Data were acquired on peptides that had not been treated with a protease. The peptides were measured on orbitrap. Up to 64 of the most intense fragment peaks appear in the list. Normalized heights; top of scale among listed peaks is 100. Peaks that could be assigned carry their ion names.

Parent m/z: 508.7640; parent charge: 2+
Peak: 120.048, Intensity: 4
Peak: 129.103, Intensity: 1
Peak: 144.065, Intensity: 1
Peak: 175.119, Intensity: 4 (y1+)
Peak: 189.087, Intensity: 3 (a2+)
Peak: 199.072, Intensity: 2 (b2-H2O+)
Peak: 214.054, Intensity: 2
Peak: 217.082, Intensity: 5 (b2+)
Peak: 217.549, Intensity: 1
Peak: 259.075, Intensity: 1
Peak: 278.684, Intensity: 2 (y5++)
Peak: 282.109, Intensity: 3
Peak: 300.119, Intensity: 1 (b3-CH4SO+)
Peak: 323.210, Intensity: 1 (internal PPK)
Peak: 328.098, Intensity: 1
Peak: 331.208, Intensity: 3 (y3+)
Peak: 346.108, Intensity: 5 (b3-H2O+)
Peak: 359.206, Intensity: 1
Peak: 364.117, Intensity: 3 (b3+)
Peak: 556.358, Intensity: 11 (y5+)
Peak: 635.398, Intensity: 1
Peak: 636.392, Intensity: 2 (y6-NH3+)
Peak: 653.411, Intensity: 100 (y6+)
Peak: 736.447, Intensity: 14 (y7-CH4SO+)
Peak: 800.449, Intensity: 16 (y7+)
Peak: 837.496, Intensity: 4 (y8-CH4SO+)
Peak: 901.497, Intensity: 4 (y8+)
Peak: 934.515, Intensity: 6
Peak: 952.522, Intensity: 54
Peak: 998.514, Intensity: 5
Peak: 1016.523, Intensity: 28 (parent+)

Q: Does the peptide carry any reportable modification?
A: Yes. Reportable: oxidation on M3.

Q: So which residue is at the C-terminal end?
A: That is arginine (R).

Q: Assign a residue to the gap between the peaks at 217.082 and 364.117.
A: They sit 147.035 apart, and that matches methionine (M) with oxidation (residue mass 147.035).

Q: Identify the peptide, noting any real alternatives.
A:
1. DTM[Oxidation]PPKGVR 99%

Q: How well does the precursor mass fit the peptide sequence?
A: Calculation gives m/z 508.7633, hence an error of +1.4 ppm.